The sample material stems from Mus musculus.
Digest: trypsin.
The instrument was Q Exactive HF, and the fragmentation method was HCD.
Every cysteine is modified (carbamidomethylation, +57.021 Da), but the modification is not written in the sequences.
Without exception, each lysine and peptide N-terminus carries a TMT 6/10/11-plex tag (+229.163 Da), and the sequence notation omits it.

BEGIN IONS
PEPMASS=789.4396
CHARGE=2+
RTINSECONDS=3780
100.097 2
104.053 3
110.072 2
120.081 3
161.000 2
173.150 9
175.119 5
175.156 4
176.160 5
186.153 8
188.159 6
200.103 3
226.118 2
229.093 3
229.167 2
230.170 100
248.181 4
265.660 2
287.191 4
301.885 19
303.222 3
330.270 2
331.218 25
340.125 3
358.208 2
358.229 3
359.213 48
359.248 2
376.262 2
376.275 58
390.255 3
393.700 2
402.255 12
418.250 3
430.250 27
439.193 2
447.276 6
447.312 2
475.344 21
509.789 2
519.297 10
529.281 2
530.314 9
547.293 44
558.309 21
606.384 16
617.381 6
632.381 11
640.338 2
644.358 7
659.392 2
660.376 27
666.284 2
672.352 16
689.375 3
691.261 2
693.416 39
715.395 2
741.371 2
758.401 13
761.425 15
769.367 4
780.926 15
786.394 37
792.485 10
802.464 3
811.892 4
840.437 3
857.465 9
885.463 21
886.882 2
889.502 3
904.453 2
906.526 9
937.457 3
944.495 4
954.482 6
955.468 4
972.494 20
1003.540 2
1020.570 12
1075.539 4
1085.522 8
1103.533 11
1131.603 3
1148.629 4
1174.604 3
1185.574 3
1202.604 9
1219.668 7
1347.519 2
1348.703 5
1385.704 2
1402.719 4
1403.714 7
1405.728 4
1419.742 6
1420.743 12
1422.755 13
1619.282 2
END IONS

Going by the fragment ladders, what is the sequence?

The precursor sits at m/z 789.4396 with charge 2+, so the neutral mass is 1576.865 Da.

y ions in order from the C-terminus, measured from water plus a proton (19.018):
y1 376.275: +357.257 = K(+229.16)
y2 475.344: +99.069 = V
y3 606.384: +131.040 = M
y4 693.416: +87.032 = S
y5 792.485: +99.069 = V
y6 906.526: +114.041 = N
y7 1020.570: +114.044 = N
y8 1148.629: +128.059 = Q
y9 1219.668: +71.039 = A
What is left from the last y ion to MH+: 358.20 = E with the terminal +229.16

b series read N-terminus first; origin at a proton (1.007):
b1 359.213: +358.206 = E with the terminal +229.16
b2 430.250: +71.037 = A
b3 558.309: +128.059 = Q
b4 672.352: +114.043 = N
b5 786.394: +114.042 = N
b6 885.463: +99.069 = V
b7 972.494: +87.031 = S
b8 1103.533: +131.039 = M
b9 1202.604: +99.071 = V
The whole peptide (MH+ - H2O) lies 357.26 above the last b ion, matching K(+229.16)

Record: peptide EAQNNVSMVK, matched; mass 1576.865 Da, calculated.

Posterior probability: 99%
Annotation: 104.05 immonium M, 200.10 int(AQ), 229.09 int(NN), 230.17 cleaved tag, 331.22 a1+, 359.21 b1+, 359.25 y1-NH3+, 376.28 y1+, 402.26 a2+, 430.25 b2+, 475.34 y2+, 530.31 a3+, 558.31 b3+, 606.38 y3+, 644.36 a4+, 672.35 b4+, 693.42 y4+, 758.40 a5+, 769.37 b5-NH3+, 780.93 parent-NH3++, 786.39 b5+, 792.49 y5+, 857.47 a6+, 885.46 b6+, 889.50 y6-NH3+, 906.53 y6+, 944.50 a7+, 954.48 b7-H2O+, 955.47 b7-NH3+, 972.49 b7+, 1003.54 y7-NH3+, 1020.57 y7+, 1075.54 a8+, 1085.52 b8-H2O+, 1103.53 b8+, 1131.60 y8-NH3+, 1148.63 y8+, 1174.60 a9+, 1185.57 b9-NH3+, 1202.60 b9+, 1219.67 y9+